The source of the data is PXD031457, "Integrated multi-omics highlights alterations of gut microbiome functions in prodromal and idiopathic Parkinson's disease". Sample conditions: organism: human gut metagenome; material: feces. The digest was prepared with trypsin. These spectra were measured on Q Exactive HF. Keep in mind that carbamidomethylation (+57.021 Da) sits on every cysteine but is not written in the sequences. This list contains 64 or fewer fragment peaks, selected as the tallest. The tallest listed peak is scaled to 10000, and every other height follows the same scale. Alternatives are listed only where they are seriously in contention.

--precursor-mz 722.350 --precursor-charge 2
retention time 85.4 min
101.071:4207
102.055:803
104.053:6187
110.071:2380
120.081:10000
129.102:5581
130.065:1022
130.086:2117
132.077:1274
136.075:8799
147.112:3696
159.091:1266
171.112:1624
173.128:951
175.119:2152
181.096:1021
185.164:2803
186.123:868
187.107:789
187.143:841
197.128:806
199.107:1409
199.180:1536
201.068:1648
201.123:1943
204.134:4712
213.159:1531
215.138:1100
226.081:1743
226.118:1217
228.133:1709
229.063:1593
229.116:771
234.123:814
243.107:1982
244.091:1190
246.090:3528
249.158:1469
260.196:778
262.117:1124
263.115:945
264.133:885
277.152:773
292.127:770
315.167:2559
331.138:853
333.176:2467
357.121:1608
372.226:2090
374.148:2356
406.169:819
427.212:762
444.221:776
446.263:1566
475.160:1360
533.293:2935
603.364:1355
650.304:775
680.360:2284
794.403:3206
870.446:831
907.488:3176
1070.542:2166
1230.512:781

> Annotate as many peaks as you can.
101.07 imm. Q | 102.06 imm. E | 104.05 imm. M | 120.08 imm. F | 129.10 y1-H2O | 130.09 y1-NH3 | 136.08 imm. Y | 147.11 y1 | 173.13 int. SL-CO | 186.12 y2-H2O | 187.11 y2-NH3 | 201.12 int. SL | 204.13 y2 | 228.13 int. LN | 229.06 b2-NH3 | 234.12 int. NF-CO | 243.11 int. NQ | 246.09 b2 | 249.16 int. YL-CO | 262.12 int. NF | 264.13 int. QY-CO | 277.15 int. YL | 292.13 int. QY | 315.17 y3-H2O | 333.18 y3 | 357.12 b3-NH3 | 374.15 b3 | 406.17 int. NQY | 446.26 y4 | 533.29 y5 | 680.36 y6 | 794.40 y7 | 907.49 y8 | 1070.54 y9

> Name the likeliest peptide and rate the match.
MNQYLNFSLEGK
Estimated probability: 0.99

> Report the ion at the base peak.
The ion imm. F gives the peak at m/z 120.081; it corresponds to the immonium ion of phenylalanine.

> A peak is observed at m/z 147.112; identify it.
That peak, m/z 147.112, is y1: the last residue (K), charge 1+.

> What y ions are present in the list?
y1, y2, y3, y4, y5, y6, y7, y8 and y9.

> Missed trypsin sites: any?
Zero missed sites.